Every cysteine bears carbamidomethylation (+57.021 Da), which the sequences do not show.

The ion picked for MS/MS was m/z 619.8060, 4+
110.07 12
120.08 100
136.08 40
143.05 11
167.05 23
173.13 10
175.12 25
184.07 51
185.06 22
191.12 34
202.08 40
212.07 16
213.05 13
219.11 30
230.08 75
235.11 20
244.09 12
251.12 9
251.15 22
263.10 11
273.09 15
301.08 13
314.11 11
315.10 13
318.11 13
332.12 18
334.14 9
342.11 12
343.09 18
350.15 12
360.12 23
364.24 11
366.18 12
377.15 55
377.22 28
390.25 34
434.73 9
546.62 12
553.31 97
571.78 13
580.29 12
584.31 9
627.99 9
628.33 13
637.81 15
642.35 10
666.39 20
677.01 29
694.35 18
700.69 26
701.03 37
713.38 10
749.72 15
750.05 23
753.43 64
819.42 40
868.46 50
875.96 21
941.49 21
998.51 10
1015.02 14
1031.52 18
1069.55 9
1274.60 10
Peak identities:
F immonium	120.08
y4	553.31
b2	230.08
y6	753.43
b3	377.15
y7	868.46
y13++	819.42
Y immonium	136.08
a2	202.08
y17+++ iso1	701.03
y3	390.25
int(FA-CO)	191.12
int(FA)	219.11
y16+++	677.01
y6++	377.22
y17+++	700.69
y1	175.12
b3-NH3	360.12
y18+++ iso1	750.05
int(LH)	251.15
y15++	941.49
y14++	875.96
int(DF-CO)	235.11
y5	666.39
y11++	694.35
y8	1031.52
b2-H2O	212.07
y18+++	749.72
y10++	637.81
y16++	1015.02
y9-NH3++	571.78
b2-NH3	213.05
y15+++ iso1	628.33
y9++	580.29
int(AFM)	350.15
int(DQ)	244.09
int(FAF)	366.18
H immonium	110.07
y13+++	546.62
int(DF)	263.10
int(LHL)	364.24
y10	1274.60
y7++	434.73
int(DFA)	334.14
y14+++	584.31
y15+++	627.99
Ranked matches:
1. NDFAFMLHLIDQYDSLYSKR: confident, 99%
Mods: none
Calculated monoisotopic mass: 2475.1893 Da
Share of listed intensity explained: 82%
Protein: Volume-regulated anion channel subunit LRRC8E (LRRC8E, Q6NSJ5)
Position in protein: 361-380
Organism: Homo sapiens
Measured neutral mass: 2475.195 Da
Stretches of unproven order: N1-D2, H8-L9, S18-K19

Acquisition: organism=Homo sapiens. Digested with trypsin. Fragmentation | HCD.